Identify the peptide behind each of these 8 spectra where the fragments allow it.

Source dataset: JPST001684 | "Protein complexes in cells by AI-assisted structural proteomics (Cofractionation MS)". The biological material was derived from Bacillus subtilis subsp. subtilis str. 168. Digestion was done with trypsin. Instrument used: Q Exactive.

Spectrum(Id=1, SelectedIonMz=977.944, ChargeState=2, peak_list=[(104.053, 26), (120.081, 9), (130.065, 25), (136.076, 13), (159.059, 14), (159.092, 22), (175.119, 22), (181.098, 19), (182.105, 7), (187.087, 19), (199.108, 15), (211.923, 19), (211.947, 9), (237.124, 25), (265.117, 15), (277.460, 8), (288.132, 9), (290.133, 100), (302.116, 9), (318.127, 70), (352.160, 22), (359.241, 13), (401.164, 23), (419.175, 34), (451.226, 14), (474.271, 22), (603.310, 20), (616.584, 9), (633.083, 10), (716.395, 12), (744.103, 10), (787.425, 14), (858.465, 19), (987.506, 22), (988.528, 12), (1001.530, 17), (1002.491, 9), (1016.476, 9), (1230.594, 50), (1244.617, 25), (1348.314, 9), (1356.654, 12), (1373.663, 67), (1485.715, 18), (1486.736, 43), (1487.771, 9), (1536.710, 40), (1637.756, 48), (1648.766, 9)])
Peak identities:
| m/z | ion |
|---|---|
| 175.119 | y1+ +R |
| 359.241 | y3+ +AL |
| 474.271 | y4+ +D |
| 603.310 | y5+ +E |
| 716.395 | y6+ +I |
| 787.425 | y7+ +A |
| 858.465 | y8+ +A |
| 987.506 | y9+ +E |
| 1230.594 | y11+ +NE |
| 1373.663 | y12+ +E(+14.02) |
| 1536.710 | y13+ +Y |
| 1637.756 | y14+ +T |
| 318.127 | b2+ +MW |
| 419.175 | b3+ +T |
| 401.164 | b3-H2O+ |
| 290.133 | a2+ |
| 237.124 | internal-TY-CO |
| 265.117 | internal-TY |
| 288.132 | internal-WT |
| 104.053 | M immonium |
| 136.076 | Y immonium |
| 159.092 | W immonium |
Best candidate: MWTYE(+14.02)NEEAAIEDALR
Assignment confidence: about even
Competing matches: MWTYENE(+14.02)EAAIEDALR (less likely); MWTYENEE(+14.02)AAIEDALR (less likely)

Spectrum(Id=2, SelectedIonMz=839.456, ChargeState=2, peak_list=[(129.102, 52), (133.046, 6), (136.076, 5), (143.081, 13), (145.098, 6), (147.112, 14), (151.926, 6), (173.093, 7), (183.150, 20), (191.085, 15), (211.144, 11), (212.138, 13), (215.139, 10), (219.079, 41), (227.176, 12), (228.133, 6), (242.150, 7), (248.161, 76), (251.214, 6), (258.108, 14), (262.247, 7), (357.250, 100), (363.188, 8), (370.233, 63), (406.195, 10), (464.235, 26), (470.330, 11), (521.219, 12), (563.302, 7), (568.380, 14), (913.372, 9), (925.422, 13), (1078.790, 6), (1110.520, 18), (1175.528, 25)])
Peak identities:
| m/z | ion |
|---|---|
| 147.112 | y1+ +K |
| 248.161 | y2+ +T |
| 363.188 | y3+ +N(+0.98) |
| 464.235 | y4+ +T |
| 563.302 | y5+ +V |
| 1110.520 | y10+ |
| 568.380 | b5+ |
| 129.102 | y1-H2O+ |
| 211.144 | b2-NH3+ |
Best candidate: KVQLVGDDLFVTN(+0.98)TK
Assignment confidence: highly likely

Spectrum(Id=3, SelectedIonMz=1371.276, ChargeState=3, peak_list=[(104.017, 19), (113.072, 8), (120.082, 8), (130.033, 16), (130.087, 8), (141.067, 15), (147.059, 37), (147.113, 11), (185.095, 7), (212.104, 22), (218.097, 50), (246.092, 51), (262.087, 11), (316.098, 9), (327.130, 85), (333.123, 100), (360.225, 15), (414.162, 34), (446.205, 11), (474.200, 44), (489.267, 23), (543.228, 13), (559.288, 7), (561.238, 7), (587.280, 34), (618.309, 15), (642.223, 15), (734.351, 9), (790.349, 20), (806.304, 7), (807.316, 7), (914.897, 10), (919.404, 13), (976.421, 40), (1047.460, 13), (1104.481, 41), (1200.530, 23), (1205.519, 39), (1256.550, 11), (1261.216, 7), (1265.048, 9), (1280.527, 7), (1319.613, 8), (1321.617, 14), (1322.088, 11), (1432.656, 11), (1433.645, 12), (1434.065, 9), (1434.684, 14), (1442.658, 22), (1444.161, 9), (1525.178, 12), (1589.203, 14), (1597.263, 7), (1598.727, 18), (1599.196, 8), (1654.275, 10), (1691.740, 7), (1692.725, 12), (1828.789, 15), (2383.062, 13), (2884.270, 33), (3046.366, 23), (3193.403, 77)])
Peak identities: no assignments
Best candidate: no confident match

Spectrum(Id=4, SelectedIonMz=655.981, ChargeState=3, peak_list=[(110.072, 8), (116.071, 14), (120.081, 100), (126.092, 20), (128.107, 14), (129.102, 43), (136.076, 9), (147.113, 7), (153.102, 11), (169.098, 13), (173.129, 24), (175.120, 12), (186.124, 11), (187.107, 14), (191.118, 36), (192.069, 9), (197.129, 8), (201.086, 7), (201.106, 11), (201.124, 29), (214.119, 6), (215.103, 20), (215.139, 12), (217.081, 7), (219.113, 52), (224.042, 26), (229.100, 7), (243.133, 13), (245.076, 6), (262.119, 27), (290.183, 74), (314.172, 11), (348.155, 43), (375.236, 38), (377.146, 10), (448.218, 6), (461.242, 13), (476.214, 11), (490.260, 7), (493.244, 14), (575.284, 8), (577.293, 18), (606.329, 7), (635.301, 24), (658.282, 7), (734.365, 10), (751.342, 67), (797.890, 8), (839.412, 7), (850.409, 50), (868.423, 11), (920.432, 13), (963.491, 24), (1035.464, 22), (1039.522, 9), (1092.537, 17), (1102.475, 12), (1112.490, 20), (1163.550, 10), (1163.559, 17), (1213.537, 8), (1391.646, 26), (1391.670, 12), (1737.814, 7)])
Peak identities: no assignments
Best candidate: not identified

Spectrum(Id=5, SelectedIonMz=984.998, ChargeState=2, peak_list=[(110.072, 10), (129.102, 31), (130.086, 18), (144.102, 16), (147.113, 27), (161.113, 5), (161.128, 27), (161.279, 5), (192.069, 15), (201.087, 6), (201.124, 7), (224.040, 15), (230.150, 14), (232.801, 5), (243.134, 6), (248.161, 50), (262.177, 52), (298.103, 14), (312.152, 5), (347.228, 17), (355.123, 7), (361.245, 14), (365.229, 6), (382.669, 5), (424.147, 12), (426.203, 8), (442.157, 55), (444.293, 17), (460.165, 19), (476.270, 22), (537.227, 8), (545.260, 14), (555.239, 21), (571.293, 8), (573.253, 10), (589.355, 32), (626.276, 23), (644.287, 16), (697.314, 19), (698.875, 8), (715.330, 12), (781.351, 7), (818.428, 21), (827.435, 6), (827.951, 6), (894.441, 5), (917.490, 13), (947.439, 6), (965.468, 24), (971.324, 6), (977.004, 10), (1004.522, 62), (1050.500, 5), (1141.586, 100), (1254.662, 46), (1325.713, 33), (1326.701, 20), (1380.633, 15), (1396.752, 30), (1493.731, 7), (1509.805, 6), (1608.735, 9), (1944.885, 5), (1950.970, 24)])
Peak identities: no assignments
Best candidate: no reliable match

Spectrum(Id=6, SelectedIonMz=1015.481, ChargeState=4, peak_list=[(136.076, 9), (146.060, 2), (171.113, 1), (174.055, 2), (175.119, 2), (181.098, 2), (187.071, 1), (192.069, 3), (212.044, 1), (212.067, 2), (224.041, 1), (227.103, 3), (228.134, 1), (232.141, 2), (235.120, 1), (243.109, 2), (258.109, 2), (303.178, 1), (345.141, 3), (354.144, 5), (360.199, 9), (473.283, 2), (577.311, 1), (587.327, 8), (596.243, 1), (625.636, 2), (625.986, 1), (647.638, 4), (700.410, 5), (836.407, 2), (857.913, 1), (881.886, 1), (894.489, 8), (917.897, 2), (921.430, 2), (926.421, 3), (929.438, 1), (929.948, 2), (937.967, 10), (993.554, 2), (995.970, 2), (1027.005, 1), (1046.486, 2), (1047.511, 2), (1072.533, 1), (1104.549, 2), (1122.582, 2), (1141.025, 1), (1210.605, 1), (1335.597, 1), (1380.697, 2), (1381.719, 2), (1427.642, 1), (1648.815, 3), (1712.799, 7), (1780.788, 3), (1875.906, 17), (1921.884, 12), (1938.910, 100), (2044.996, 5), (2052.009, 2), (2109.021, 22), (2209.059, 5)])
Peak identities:
| m/z | ion |
|---|---|
| 175.119 | y1+ +R |
| 232.141 | y2+ +G |
| 303.178 | y3+ +A |
| 360.199 | y4+ +G |
| 473.283 | y5+ +I |
| 587.327 | y6+ +N |
| 700.410 | y7+ +L |
| 894.489 | y9+ +GH |
| 993.554 | y10+ +V |
| 1380.697 | y14+ |
| 1712.799 | y17+ +GQM(+15.99) |
| 921.430 | y18++ +E |
| 1938.910 | y19+ +P |
| 2052.009 | y20+ +L |
| 2109.021 | y21+ +G |
| 1104.549 | y22++ +V |
| 354.144 | b2+ +YW(+3.99) |
| 596.243 | b4+ +NQ |
| 1335.597 | b10+ |
| 1780.788 | b15+ |
| 926.421 | b16++ +A |
| 1648.815 | y17-CH4SO+ |
| 1921.884 | y19-NH3+ |
| 1046.486 | y21-NH3++ |
| 881.886 | b15-H2O++ |
| 917.897 | b16-NH3++ |
| 171.113 | internal-AV |
| 187.071 | internal-GE |
| 227.103 | internal-PE |
| 228.134 | internal-LN |
| 235.120 | internal-PH |
| 243.109 | internal-NQ |
| 258.109 | internal-GEA |
| 345.141 | internal-ASGE |
| 577.311 | internal-PHQTL |
| 136.076 | Y immonium |
Best candidate: YW(+3.99)NQYPHQTLTASGEAVGLPEGQM(+15.99)GNSEVGHLNIGAGR
Assignment confidence: highly likely

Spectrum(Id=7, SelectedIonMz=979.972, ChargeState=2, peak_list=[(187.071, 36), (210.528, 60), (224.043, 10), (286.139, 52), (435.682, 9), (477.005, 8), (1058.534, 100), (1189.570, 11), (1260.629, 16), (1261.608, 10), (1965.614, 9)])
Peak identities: no assignments
Best candidate: no reliable match

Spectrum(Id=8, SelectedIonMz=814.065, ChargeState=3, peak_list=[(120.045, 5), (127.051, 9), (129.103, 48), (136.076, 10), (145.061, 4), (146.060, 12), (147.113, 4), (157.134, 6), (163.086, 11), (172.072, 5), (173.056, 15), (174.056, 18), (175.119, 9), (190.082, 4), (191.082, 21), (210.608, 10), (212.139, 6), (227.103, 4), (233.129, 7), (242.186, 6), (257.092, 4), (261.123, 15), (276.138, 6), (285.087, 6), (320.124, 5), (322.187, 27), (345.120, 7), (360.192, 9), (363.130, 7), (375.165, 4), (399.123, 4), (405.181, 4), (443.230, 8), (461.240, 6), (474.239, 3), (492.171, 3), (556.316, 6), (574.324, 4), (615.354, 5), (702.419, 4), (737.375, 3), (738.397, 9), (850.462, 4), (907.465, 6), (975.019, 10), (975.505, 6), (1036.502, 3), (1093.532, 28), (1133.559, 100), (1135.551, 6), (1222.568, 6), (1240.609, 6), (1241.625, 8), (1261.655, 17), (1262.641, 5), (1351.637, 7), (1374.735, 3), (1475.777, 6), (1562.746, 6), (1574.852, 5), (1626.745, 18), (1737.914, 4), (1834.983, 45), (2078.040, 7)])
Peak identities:
| m/z | ion |
|---|---|
| 175.119 | y1+ +R |
| 615.354 | y5+ |
| 907.465 | y7+ +YE |
| 1036.502 | y8+ +E |
| 1133.559 | y9+ +P |
| 1261.655 | y10+ +K |
| 1374.735 | y11+ +L |
| 1475.777 | y12+ +T |
| 738.397 | y12++ |
| 1574.852 | y13+ +V |
| 1737.914 | y14+ +Y |
| 1834.983 | y15+ +P |
| 975.019 | y16++ +N |
| 2078.040 | y17+ +E |
| 173.056 | b2+ +GD |
| 363.130 | b3+ +W(+3.99) |
| 492.171 | b4+ +E |
| 345.120 | b3-H2O+ |
| 145.061 | a2+ |
| 227.103 | internal-PE |
| 233.129 | internal-PY-CO |
| 242.186 | internal-LK |
| 261.123 | internal-PY |
| 320.124 | internal-W(+3.99)E |
| 360.192 | internal-PYV |
| 375.165 | internal-NPY |
| 461.240 | internal-PYVT |
| 474.239 | internal-NPYV |
| 574.324 | internal-PYVTL |
| 702.419 | internal-PYVTLK |
| 136.076 | Y immonium |
Best candidate: GDW(+3.99)ENPYVTLKPEYEAQQIR
Assignment confidence: highly likely